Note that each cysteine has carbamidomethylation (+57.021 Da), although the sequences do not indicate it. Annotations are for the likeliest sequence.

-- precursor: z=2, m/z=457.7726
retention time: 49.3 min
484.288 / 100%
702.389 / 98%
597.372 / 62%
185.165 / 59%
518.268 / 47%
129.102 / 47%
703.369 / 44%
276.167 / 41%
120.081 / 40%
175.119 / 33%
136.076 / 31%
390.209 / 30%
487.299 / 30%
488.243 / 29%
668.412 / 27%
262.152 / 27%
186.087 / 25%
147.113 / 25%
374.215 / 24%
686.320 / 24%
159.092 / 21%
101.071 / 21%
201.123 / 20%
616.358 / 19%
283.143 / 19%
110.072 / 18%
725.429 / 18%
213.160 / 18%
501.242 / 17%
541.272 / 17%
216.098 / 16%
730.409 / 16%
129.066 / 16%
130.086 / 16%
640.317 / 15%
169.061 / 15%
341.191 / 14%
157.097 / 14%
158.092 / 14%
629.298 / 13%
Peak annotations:
175.119	y1 +R
374.215	y4 +AAG
487.299	y5 +L
702.389	y7 +SQ
213.160	b2 +LV
158.092	y1-NH3
185.165	a2
101.071	immonium Q
Best hit: LVSQLAAGR
Assignment confidence: 0.98
Other possibilities: n/a
Mods: none; Theoretical neutral mass: 913.5345 Da; Mass error: -4.2 ppm; Measured neutral mass: 913.531 Da; Termini: one end was not made by the enzyme; Residues whose order the peaks leave open: L1-V2, S3-Q4, A6-G8

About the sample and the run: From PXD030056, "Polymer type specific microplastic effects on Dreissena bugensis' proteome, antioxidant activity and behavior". The sample material stems from Dreissena rostriformis bugensis. Experimental condition: material: digestive gland. Proteolytic enzyme: trypsin. Spectra from Q Exactive HF-X.